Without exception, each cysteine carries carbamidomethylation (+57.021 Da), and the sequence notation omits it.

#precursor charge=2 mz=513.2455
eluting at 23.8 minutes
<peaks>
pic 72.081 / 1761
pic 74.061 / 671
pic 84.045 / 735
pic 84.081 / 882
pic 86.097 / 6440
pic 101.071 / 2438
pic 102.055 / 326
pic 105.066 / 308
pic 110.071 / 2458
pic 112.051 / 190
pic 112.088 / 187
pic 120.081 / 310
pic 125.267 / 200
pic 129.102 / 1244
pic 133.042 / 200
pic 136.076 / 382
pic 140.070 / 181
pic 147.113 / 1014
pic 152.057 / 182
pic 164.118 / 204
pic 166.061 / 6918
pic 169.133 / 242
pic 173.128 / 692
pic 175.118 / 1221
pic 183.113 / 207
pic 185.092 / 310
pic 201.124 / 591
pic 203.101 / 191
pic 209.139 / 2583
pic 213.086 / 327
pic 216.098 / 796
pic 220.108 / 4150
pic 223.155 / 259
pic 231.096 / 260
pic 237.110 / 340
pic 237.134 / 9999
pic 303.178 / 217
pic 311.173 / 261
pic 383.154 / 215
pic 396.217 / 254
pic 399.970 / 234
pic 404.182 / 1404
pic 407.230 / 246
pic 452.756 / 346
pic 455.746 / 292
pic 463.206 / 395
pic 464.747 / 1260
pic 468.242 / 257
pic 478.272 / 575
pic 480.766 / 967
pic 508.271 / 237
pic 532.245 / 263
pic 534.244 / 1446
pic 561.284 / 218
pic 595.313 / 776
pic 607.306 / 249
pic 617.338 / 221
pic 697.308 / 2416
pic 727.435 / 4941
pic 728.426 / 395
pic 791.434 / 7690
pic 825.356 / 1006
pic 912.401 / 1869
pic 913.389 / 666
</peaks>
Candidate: ISQYACQR (very high, 99%)
Precursor mass error: +0.4 ppm | Intensity explained: 26% | Bond coverage: 7 of 7 | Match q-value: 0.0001 | Measured neutral mass: 1024.476 Da
Matched peaks:
<peaks>
pic 72.081 / 1761 (unknown)
pic 74.061 / 671 (unknown)
pic 84.045 / 735 (immonium Q-NH3)
pic 84.081 / 882 (unknown)
pic 86.097 / 6440 (immonium L/I)
pic 101.071 / 2438 (immonium Q)
pic 102.055 / 326 (unknown)
pic 105.066 / 308 (unknown)
pic 110.071 / 2458 (unknown)
pic 112.051 / 190 (unknown)
pic 112.088 / 187 (immonium R-NH3)
pic 120.081 / 310 (unknown)
pic 125.267 / 200 (unknown)
pic 129.102 / 1244 (unknown)
pic 133.042 / 200 (immonium C(cam))
pic 136.076 / 382 (immonium Y)
pic 140.070 / 181 (unknown)
pic 147.113 / 1014 (unknown)
pic 152.057 / 182 (unknown)
pic 164.118 / 204 (unknown)
pic 166.061 / 6918 (unknown)
pic 169.133 / 242 (unknown)
pic 173.128 / 692 (a2)
pic 175.118 / 1221 (y1)
pic 183.113 / 207 (b2-H2O)
pic 185.092 / 310 (unknown)
pic 201.124 / 591 (b2)
pic 203.101 / 191 (unknown)
pic 209.139 / 2583 (unknown)
pic 213.086 / 327 (unknown)
pic 216.098 / 796 (unknown)
pic 220.108 / 4150 (unknown)
pic 223.155 / 259 (unknown)
pic 231.096 / 260 (unknown)
pic 237.110 / 340 (unknown)
pic 237.134 / 9999 (unknown)
pic 303.178 / 217 (y2)
pic 311.173 / 261 (b3-H2O)
pic 383.154 / 215 (unknown)
pic 396.217 / 254 (unknown)
pic 399.970 / 234 (unknown)
pic 404.182 / 1404 (unknown)
pic 407.230 / 246 (unknown)
pic 452.756 / 346 (unknown)
pic 455.746 / 292 (unknown)
pic 463.206 / 395 (y3)
pic 464.747 / 1260 (unknown)
pic 468.242 / 257 (unknown)
pic 478.272 / 575 (unknown)
pic 480.766 / 967 (unknown)
pic 508.271 / 237 (unknown)
pic 532.245 / 263 (unknown)
pic 534.244 / 1446 (y4)
pic 561.284 / 218 (unknown)
pic 595.313 / 776 (unknown)
pic 607.306 / 249 (unknown)
pic 617.338 / 221 (unknown)
pic 697.308 / 2416 (y5)
pic 727.435 / 4941 (unknown)
pic 728.426 / 395 (unknown)
pic 791.434 / 7690 (unknown)
pic 825.356 / 1006 (y6)
pic 912.401 / 1869 (y7)
pic 913.389 / 666 (unknown)
</peaks>

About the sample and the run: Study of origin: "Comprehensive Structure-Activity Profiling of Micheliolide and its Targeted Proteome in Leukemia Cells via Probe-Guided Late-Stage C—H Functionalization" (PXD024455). The sample analysed here came from Homo sapiens. Conditions of this sample: strain: M9-ENL1; material: cell lysate; extract: neutravidin pull-down with biotinylated micheliolide probe. Enzyme: trypsin. Recorded with HCD fragmentation (instrument: Q Exactive Plus).